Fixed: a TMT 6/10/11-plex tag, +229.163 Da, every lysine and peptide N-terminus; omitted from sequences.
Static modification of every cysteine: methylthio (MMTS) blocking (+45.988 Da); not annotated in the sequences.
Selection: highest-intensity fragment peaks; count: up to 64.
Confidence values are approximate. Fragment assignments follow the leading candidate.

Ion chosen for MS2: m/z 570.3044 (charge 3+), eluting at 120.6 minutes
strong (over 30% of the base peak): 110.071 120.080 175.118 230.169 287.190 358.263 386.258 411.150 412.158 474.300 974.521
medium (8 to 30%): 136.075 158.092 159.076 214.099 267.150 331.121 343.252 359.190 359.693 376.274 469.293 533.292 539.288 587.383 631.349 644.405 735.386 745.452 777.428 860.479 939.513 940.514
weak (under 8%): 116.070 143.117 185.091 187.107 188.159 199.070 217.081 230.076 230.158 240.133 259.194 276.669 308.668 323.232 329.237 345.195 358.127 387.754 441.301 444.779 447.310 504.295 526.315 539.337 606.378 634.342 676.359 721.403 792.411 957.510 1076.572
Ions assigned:
m/z 175.118: y1
m/z 474.300: y4
m/z 587.383: y5
m/z 644.405: y6
m/z 745.452: y7
m/z 860.479: y8
m/z 974.521: y10
m/z 287.190: b1
m/z 386.258: b2
m/z 533.292: b3
m/z 634.342: b4
m/z 735.386: b5
m/z 792.411: b6
m/z 158.092: y1-NH3
m/z 469.293: b3-CH4SO
m/z 259.194: a1
m/z 358.263: a2
m/z 159.076: internal-TG
m/z 187.107: internal-SV
m/z 199.070: internal-DT-H2O
m/z 217.081: internal-DT
m/z 230.076: internal-GGD
m/z 331.121: internal-TGGD
m/z 359.190: internal-TGLS
m/z 230.169: whole tag
Match: GVM[Oxidation]TTGGDTGLSVIR
How sure: 0.99
Modified residues: oxidation on M3
Molecular formula: C68[13C]4H126N19[15N]O25S
Monoisotopic mass: 1707.9028 Da
Mass error: -6.7 ppm
Share of listed intensity explained: 56%
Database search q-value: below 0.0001
Order not shown by the fragments: S12-I14
Probably mixed in: LFGSSFAHQASVAR (3+), giving y6 631.349, b5 721.403, b7 939.513, b8 1076.572

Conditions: Species listed for the study: Mus musculus and Rattus norvegicus. Cleavage enzyme: trypsin. The spectra were recorded on Q Exactive HF.